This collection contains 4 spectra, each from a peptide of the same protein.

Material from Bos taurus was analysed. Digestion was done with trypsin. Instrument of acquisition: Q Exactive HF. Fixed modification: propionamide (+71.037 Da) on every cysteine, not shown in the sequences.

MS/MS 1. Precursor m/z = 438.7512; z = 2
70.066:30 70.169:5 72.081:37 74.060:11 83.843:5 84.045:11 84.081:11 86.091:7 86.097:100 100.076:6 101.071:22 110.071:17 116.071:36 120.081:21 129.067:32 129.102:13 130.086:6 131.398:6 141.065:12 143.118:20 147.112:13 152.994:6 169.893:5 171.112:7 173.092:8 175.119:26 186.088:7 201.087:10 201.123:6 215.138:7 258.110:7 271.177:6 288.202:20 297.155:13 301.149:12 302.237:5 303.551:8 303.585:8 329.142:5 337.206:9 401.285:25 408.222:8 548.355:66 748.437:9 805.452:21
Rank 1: AGGE(me)FLLR
Confidence: probable, 90%
Peaks accounted for:
mz,ion
175.119,y1
288.202,y2
401.285,y3
548.355,y4
748.437,y6
805.452,y7
129.067,b2
186.088,b3
329.142,b4
271.177,y2-NH3
337.206,y5-H2O++
101.071,a2
301.149,a4
173.092,internal GE(me)-CO
201.087,internal GE(me)
258.110,internal GGE(me)
86.097,imm(L/I)
120.081,imm(F)

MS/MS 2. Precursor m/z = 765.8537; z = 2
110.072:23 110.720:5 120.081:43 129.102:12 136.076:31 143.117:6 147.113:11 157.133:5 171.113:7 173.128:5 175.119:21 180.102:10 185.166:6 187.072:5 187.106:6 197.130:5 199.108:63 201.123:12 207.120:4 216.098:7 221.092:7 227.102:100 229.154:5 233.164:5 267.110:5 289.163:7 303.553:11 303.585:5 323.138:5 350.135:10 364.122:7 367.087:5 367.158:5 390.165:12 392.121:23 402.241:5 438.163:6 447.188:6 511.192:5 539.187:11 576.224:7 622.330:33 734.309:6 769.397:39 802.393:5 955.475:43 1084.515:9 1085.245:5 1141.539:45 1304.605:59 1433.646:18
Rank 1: PEYGEWFGYLNR
Confidence: confident, 99%
Peaks accounted for:
mz,ion
175.119,y1
289.163,y2
402.241,y3
622.330,y5
769.397,y6
955.475,y7
1084.515,y8
1141.539,y9
1304.605,y10
1433.646,y11
227.102,b2
390.165,b3
447.188,b4
576.224,b5
199.108,a2
187.072,internal GE
221.092,internal YG
350.135,internal EYG
120.081,imm(F)
136.076,imm(Y)

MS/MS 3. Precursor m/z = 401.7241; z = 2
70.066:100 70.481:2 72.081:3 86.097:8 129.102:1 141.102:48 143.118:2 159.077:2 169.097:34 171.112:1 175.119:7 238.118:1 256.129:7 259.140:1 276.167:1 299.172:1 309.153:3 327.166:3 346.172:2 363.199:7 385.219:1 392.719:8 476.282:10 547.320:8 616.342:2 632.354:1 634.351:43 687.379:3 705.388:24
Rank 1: PASALSTR
Confidence: confident, 99%
Peaks accounted for:
mz,ion
175.119,y1
276.167,y2
363.199,y3
476.282,y4
547.320,y5
634.351,y6
705.388,y7
169.097,b2
256.129,b3
327.166,b4
259.140,y2-NH3
346.172,y3-NH3
616.342,y6-H2O
687.379,y7-H2O
238.118,b3-H2O
309.153,b4-H2O
141.102,a2
299.172,a4
392.719,p-H2O++
159.077,internal AS
70.066,imm(P)
86.097,imm(L/I)

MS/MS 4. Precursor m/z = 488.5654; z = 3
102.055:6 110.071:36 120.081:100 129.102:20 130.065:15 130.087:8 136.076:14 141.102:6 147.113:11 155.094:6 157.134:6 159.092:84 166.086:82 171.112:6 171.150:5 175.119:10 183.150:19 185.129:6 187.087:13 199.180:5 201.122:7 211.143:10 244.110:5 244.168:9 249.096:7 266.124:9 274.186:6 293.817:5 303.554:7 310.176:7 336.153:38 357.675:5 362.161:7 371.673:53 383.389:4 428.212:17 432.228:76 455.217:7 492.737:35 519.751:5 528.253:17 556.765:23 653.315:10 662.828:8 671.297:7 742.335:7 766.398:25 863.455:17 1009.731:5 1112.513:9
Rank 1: HQNPGHALEAGWF
Confidence: confident, 99%
Peaks accounted for:
mz,ion
166.086,y1
266.124,b2
671.297,b6
336.153,b6++
742.335,b7
371.673,b7++
428.212,b8++
492.737,b9++
528.253,b10++
1112.513,b11
556.765,b11++
249.096,b2-NH3
362.161,b3-H2O
157.134,internal AL-CO
185.129,internal AL
244.110,internal GW
102.055,imm(E)
110.071,imm(H)
120.081,imm(F)
159.092,imm(W)

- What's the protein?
  N-acylglucosamine 2-epimerase (RENBP, Q2KIS1).

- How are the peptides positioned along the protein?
  AGGEFLLR (86-93), HQNPGHALEAGWF (243-255), PEYGEWFGYLNR (353-364), PASALSTR (403-410).

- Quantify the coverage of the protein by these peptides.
  41 of its 422 residues (10%).